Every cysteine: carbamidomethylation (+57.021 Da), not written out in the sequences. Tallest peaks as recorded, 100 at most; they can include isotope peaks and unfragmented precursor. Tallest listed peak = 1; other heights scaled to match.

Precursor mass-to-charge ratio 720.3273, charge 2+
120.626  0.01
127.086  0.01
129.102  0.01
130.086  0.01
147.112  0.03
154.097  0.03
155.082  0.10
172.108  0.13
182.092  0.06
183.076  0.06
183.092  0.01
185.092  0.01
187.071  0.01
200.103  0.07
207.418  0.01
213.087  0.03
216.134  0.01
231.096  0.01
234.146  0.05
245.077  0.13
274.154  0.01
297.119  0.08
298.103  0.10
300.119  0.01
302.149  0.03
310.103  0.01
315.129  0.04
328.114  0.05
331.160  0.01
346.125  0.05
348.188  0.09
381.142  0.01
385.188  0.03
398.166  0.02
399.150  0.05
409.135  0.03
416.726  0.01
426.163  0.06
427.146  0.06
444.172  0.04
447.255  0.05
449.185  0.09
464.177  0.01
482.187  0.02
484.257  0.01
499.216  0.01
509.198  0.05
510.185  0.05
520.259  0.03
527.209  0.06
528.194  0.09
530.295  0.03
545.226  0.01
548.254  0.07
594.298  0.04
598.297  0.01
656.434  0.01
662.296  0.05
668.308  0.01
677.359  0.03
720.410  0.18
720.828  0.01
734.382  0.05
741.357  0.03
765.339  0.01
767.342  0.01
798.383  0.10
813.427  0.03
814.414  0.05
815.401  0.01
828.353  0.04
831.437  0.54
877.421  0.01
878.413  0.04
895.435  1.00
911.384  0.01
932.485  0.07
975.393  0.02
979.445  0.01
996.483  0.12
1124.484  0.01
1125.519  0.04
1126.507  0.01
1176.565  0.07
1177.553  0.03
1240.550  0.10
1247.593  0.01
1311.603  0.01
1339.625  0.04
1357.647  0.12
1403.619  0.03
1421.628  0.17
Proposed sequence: QADETPGFM(ox)VNSK [0.99]
Mods: oxidation on M9
Monoisotopic mass: 1438.6398 Da
Organism: Trichoplusia ni
Observed mass: 1438.640 Da
Assignments: internal PG-CO 127.086, y1-H2O 129.102, y1-NH3 130.086, y1 147.112, internal PG 155.082, a2 172.108, b2-H2O 182.092, b2-NH3 183.076, internal AD 187.071, b2 200.103, internal ET-H2O 213.087, y2-H2O 216.134, internal ET 231.096, y2 234.146, internal DE 245.077, b3-H2O 297.119, b3-NH3 298.103, internal PGF 302.149, b3 315.129, internal DET-H2O 328.114, y3-NH3 331.160, internal DET 346.125, y3 348.188, b4-H2O 426.163, b4-NH3 427.146, b4 444.172, y4 447.255, internal PGFM(ox) 449.185, b5-H2O 527.209, b5-NH3 528.194, y5-CH4SO 530.295, b5 545.226, internal PGFM(ox)V 548.254, y5 594.298, internal PGFM(ox)VN 662.296, y6-CH4SO 677.359, y7-CH4SO 734.382, y6 741.357, y7 798.383, b8-H2O 828.353, y8-CH4SO 831.437, y8-H2O 877.421, y8-NH3 878.413, y8 895.435, y9-CH4SO 932.485, b9-H2O 975.393, y9-NH3 979.445, y9 996.483, y10 1125.519, y11 1240.550, y12-CH4SO 1247.593, y12 1311.603

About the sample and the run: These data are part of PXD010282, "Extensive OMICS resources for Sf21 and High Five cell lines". Organisms in this study: Spodoptera frugiperda and Trichoplusia ni. Experimental condition: strain: High Five; material: cells; extract: tryptic peptides, high pH reversed-phase prefractionated; method: MaxQuant Andromeda peak list, HCD FTMS. For digestion, trypsin was used. Fragment peaks have been charge-reduced to 1+ wherever their charge could be determined.